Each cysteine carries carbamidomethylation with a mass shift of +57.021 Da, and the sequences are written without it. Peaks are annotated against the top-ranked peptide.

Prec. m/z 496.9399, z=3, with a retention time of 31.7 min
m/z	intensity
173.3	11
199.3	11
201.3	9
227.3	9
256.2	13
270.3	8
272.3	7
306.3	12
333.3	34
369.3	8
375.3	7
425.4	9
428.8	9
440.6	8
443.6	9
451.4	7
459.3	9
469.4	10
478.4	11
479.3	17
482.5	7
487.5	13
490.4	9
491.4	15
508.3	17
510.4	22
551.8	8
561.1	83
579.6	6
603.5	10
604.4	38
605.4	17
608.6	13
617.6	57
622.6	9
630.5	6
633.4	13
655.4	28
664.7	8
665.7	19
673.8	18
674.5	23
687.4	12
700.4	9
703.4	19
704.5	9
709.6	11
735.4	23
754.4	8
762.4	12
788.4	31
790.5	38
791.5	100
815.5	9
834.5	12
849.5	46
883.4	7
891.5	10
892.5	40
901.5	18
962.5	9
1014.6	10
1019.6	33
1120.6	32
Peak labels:
m/z 333.3: y2 +WK
m/z 633.4: y5 +GKD
m/z 762.4: y6 +E
m/z 849.5: y7 +S
m/z 425.4: y7 2+
m/z 962.5: y8 +L
m/z 1019.6: y9 +G
m/z 510.4: y9 2+
m/z 1120.6: y10 +T
m/z 561.1: y10 2+
m/z 617.6: y11 2+ +L
m/z 673.8: y12 2+ +L
m/z 709.6: y13 2+ +A
m/z 256.2: b3 +AAL
m/z 369.3: b4 +L
m/z 428.8: b9 2+
Plausible peptides:
  AALLTGLSEGKDWK (99%)
PTMs: none
Formula: C67H109N17O21
Error: -0.4 ppm
Intensity explained: 35%
Bond coverage: 10 of 13
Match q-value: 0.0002
Measured neutral mass: 1487.798 Da
Order taken from the database: G10-D12, W13-K14

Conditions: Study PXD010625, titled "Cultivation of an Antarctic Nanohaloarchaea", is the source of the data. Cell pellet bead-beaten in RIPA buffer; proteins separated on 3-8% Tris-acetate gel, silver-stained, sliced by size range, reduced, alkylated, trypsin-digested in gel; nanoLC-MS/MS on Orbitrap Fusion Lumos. Conditions of this sample: run type: fraction series; organism: Candidatus Nanohaloarchaeum antarcticus with Halorubrum lacusprofundi (enrichment co-culture); material: cells (whole cell protein extract); extract: SDS-PAGE gel slice, in-gel trypsin digest; fraction: gel slice 52-95 kDa. The peptides result from digestion with trypsin. Instrument used: Orbitrap Fusion Lumos. Fragment masses are of low resolution, good to about 0.5 m/z.